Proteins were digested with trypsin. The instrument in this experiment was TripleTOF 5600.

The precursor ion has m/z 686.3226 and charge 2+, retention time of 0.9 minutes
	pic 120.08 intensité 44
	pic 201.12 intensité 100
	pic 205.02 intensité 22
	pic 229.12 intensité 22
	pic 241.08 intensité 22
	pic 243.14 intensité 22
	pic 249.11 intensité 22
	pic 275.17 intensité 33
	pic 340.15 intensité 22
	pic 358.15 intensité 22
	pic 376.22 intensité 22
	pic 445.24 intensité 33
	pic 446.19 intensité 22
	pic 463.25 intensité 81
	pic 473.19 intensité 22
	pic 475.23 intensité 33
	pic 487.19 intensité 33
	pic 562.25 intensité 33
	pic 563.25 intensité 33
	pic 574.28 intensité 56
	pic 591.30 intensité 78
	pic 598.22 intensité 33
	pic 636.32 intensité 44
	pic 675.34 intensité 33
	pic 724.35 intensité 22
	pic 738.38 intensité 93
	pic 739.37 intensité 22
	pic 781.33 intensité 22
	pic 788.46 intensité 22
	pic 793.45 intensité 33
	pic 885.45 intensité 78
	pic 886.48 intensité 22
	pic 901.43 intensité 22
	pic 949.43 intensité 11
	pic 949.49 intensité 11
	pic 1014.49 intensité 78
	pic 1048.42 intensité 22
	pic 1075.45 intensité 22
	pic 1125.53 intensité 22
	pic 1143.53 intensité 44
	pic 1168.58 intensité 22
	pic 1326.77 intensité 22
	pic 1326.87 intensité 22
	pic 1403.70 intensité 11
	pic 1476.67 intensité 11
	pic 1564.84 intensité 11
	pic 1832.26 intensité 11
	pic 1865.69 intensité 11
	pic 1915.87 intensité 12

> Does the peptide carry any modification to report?
None to report.

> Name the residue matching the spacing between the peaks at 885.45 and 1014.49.
The difference is 129.04, which corresponds to glutamate (E), residue mass 129.04.

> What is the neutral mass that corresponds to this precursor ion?
(m/z − 1.00728) × 2 = 1370.631 Da.

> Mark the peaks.
y3 +AGK 275.17, y4 +T 376.22, y5 +S 463.25, y6 +Q 591.30, y7 +F 738.38, y8 +F 885.45, y9 +E 1014.49, y10 +E 1143.53, b2 +DL 229.12, b6 781.33, y5-H2O 445.24, y6-NH3 574.28, y10-H2O 1125.53, b3-H2O 340.15, imm(F) 120.08

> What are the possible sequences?
DLEEFFQSTAGK
Match confidence: almost certain, 99%
Lower-ranked matches: none in contention